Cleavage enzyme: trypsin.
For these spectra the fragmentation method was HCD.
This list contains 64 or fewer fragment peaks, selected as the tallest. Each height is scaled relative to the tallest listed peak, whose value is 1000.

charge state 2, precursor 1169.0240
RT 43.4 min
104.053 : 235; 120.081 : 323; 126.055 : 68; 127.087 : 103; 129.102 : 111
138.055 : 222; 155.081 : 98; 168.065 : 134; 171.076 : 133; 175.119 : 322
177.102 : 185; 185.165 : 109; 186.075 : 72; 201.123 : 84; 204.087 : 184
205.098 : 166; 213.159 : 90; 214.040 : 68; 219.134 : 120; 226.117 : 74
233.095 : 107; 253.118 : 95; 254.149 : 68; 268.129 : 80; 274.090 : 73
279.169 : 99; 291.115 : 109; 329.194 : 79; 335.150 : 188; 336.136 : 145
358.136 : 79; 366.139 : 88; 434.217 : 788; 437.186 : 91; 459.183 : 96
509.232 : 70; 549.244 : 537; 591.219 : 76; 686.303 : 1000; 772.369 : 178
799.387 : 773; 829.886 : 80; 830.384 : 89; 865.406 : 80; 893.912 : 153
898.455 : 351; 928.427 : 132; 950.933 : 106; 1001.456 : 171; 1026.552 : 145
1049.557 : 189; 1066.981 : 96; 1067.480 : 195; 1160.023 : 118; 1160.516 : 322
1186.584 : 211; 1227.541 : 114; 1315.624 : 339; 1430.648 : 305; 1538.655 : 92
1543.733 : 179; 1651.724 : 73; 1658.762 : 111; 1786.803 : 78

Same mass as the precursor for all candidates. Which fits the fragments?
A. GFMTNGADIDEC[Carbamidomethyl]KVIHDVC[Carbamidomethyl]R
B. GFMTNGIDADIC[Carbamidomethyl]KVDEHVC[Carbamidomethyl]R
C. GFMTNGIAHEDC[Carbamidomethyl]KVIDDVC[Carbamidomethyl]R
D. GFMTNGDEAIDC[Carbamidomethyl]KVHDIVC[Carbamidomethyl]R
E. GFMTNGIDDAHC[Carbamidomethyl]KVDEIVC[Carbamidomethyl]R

A, peptide GFMTNGADIDEC[Carbamidomethyl]KVIHDVC[Carbamidomethyl]R.

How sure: firm, 99%
Labelled peaks: y_1 175.119, y_2 335.150, y_3 434.217, y_4 549.244, y_5 686.303, y_6 799.387, y_7 898.455, y_8 1026.552, y_9 1186.584, y_10 1315.624, y_11 1430.648, y_12 1543.733, y_12^2 772.369, y_13 1658.762, y_13^2 829.886, y_14^2 865.406, y_15 1786.803, y_15^2 893.912, y_16^2 950.933, y_17^2 1001.456, y_18^2 1066.981, b_2 205.098, b_3 336.136, b_4 437.186, b_14 1538.655, b_15 1651.724, b_6-NH3 591.219, a_2 177.102, prec-H2O^2 1160.023, prec-NH3^2 1160.516, internal VI-CO 185.165, internal VI 213.159, internal MT 233.095, internal NGAD 358.136, Imm-M 104.053, Imm-F 120.081, y_13^2+i 830.384, y_18^2+i 1067.480